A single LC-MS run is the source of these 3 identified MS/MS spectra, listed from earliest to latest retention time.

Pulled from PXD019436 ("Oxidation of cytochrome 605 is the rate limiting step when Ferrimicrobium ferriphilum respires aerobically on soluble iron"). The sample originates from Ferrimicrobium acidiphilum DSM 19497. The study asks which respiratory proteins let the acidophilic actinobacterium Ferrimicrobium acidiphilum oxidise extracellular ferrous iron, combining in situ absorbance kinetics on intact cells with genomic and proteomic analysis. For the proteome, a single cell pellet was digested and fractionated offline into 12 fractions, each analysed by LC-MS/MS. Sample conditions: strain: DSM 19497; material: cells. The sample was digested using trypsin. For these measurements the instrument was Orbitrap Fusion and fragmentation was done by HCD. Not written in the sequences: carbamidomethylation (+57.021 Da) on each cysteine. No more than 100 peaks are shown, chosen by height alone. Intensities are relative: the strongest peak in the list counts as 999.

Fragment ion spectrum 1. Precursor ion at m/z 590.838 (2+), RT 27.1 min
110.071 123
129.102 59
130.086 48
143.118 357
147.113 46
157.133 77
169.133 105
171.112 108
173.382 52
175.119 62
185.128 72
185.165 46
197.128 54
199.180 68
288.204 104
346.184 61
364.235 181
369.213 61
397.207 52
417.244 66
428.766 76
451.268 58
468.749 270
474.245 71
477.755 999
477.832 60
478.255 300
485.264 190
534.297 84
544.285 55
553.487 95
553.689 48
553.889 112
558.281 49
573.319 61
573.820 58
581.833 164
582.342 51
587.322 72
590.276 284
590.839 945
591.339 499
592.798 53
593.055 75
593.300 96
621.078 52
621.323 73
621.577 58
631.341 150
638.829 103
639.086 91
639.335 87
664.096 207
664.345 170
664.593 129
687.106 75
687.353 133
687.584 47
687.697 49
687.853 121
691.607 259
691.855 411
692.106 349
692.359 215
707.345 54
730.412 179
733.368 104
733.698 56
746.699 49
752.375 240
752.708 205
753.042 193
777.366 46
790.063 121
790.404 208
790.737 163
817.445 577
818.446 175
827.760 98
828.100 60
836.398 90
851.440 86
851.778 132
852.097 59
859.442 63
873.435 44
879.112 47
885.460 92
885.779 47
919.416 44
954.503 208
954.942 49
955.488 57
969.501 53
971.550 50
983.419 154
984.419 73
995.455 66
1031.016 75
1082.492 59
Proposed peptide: LLHSVVDELR
Assignment confidence: very high, 99%
Not ruled out: n/a
Identified fragments:
- 175.119: y1
- 288.204: y2
- 417.244: y3
- 631.341: y5
- 730.412: y6
- 817.445: y7
- 954.503: y8
- 477.755: y8++
- 534.297: y9++
- 364.235: b3
- 451.268: b4
- 468.749: y8-H2O++
- 199.180: a2
- 581.833: precursor-H2O++
- 590.839: precursor++
- 110.071: immonium H
- 478.255: y8++ 13C
- 591.339: precursor++ 13C
- 818.446: y7 13C

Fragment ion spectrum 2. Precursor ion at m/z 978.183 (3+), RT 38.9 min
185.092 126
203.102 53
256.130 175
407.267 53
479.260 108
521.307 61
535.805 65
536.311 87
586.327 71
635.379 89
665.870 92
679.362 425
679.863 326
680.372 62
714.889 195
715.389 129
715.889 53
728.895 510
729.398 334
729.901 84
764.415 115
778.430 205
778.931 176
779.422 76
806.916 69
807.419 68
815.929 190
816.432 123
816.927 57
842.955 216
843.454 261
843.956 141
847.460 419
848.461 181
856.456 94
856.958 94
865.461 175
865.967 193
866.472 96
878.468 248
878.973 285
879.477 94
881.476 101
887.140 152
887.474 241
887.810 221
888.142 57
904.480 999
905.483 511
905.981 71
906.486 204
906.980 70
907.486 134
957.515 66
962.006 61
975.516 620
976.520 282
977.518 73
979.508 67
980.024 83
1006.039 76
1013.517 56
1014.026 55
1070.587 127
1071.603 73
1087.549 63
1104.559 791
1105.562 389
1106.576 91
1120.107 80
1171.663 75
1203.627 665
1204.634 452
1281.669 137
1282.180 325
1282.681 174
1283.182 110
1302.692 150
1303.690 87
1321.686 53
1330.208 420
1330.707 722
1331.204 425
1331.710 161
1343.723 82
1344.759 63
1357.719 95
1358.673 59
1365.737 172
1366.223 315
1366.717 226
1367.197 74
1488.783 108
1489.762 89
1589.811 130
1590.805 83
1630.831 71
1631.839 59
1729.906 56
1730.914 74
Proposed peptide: TTAPPNLVLGHEITGEVVEAGPDVEFIK
Assignment confidence: very high, 98%
Not ruled out: n/a
Identified fragments:
- 407.267: y3
- 536.311: y4
- 635.379: y5
- 847.460: y7
- 904.480: y8
- 975.516: y9
- 1104.559: y10
- 1203.627: y11
- 1302.692: y12
- 1589.811: y15
- 1013.517: y19++
- 1281.669: y24++
- 1330.208: y25++
- 887.140: y25+++
- 1365.737: y26++
- 203.102: b2
- 1343.723: b13
- 1630.831: b16
- 815.929: b16++
- 1729.906: b17
- 865.461: b17++
- 957.515: y9-H2O
- 479.260: y9-H2O++
- 1087.549: y10-NH3
- 842.955: y16-H2O++
- 1321.686: y25-NH3++
- 185.092: b2-H2O
- 256.130: b3-H2O
- 806.916: b16-H2O++
- 856.456: b17-H2O++
- 1006.039: b20-H2O++
- 521.307: int PPNLV
- 807.419: b16-H2O++ 13C
- 816.432: b16++ 13C
- 816.927: b16++ 13C2
- 843.454: y16-H2O++ 13C
- 843.956: y16-H2O++ 13C2
- 848.461: y7 13C
- 856.958: b17-H2O++ 13C
- 865.967: b17++ 13C
- 866.472: b17++ 13C2
- 887.474: y25+++ 13C
- 887.810: y25+++ 13C2
- 888.142: y25+++ 13C3
- 905.483: y8 13C
- 906.486: y8 13C2
- 907.486: y8 13C3
- 976.520: y9 13C
- 977.518: y9 13C2
- 1014.026: y19++ 13C
- 1105.562: y10 13C
- 1204.634: y11 13C
- 1282.180: y24++ 13C
- 1282.681: y24++ 13C2
- 1283.182: y24++ 13C3
- 1303.690: y12 13C
- 1330.707: y25++ 13C
- 1331.204: y25++ 13C2
- 1331.710: y25++ 13C3
- 1590.805: y15 13C
- 1631.839: b16 13C
- 1730.914: b17 13C

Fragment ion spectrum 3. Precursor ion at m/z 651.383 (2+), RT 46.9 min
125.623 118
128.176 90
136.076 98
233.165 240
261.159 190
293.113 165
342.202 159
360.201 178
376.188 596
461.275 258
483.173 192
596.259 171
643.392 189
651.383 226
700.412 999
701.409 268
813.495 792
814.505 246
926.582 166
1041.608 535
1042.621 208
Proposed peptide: IFDILGGLLGQR
Assignment confidence: very high, 99%
Not ruled out: n/a
Identified fragments:
- 360.201: y3
- 643.392: y6
- 700.412: y7
- 813.495: y8
- 926.582: y9
- 1041.608: y10
- 261.159: b2
- 376.188: b3
- 233.165: a2
- 651.383: precursor++
- 342.202: int DIL
- 814.505: y8 13C